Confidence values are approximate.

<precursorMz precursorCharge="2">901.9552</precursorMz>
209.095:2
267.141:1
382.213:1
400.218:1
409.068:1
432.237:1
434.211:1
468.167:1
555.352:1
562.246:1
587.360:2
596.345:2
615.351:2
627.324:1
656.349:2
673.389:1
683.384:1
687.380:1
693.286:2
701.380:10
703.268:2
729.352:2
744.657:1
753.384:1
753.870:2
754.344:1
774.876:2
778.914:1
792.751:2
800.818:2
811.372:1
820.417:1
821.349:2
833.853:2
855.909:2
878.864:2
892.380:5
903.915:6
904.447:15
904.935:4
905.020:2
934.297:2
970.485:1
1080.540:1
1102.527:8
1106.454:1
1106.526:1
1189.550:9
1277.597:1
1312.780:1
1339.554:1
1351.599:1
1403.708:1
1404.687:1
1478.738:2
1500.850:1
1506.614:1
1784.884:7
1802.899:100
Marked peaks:
| m/z | ion |
|---|---|
| 562.246 | y4 |
| 693.286 | y5 +M |
| 821.349 | y6 +Q |
| 892.380 | y7 +A |
| 1102.527 | y9 +PL |
| 1189.550 | y10 +S |
| 400.218 | b4 |
| 701.380 | b6 +K[+86.0368]S |
| 382.213 | b4-H2O |
| 596.345 | b5-H2O |
| 673.389 | a6 |
| 1802.899 | precursor |
Sequence: GQLTK[+86.0368]SPLAQMEEER - 90%
Modified residues: hydroxyisobutyrylation on K5; Chemical formula: C75H127N21O28S; Calculated monoisotopic mass: 1801.8880 Da; Mass error: +4.3 ppm; Explained intensity: 60%; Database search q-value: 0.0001; Source protein: Septin-7 (Septin7, O55131); Residues: 328-342; Taxon: Mus musculus; Stretches of unproven order: G1-T4, P7-L8, E12-R15

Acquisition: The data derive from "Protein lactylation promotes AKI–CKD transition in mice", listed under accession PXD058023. Sample species: Mus musculus. Experimental condition: material: kidney. Proteins were cut into peptides with trypsin. Which instrument? timsTOF Pro. These are deconvoluted peaks, so an ion of higher charge, the precursor included, can appear at its 1+ m/z.